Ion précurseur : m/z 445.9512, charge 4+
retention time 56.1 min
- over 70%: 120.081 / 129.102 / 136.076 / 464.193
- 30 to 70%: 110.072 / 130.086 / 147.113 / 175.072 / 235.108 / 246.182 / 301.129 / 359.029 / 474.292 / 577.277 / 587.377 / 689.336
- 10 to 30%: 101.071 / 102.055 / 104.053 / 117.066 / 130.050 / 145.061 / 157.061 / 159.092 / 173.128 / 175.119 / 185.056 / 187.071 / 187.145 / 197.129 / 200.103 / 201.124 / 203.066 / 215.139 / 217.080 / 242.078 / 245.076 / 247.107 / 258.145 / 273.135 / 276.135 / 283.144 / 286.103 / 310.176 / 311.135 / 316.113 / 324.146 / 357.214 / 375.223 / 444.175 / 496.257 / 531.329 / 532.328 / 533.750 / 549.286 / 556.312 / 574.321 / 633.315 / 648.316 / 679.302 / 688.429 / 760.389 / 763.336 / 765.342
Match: GSDFQYQNAHHWYK (fairly confident)
Mods: none; Chemical formula: C82H105N23O23; Error: +0.2 ppm; Explained intensity: 35%; Backbone bonds with an ion: 5 of 13; Measured neutral mass: 1779.776 Da; Termini: one end was not made by the enzyme; Order taken from the database: G1-S2, D3-H10
Interpreted peaks:
  136.076 imm Y
  129.102 y1-H2O+
  120.081 imm F
  147.113 y1+
  110.072 imm H
  130.086 y1-NH3+
  101.071 imm Q
  242.078 b3-H2O+
  533.750 y8-NH3++
  310.176 y2+
  159.092 imm W
  679.302 y10-NH3++
  145.061 b2+
  633.315 y4+
  117.066 a2+
  496.257 y3+

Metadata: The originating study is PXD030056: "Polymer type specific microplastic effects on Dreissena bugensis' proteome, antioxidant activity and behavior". The sample originates from Dreissena rostriformis bugensis. Sample details: material: digestive gland. The digest was prepared with trypsin. Source instrument: Q Exactive HF-X.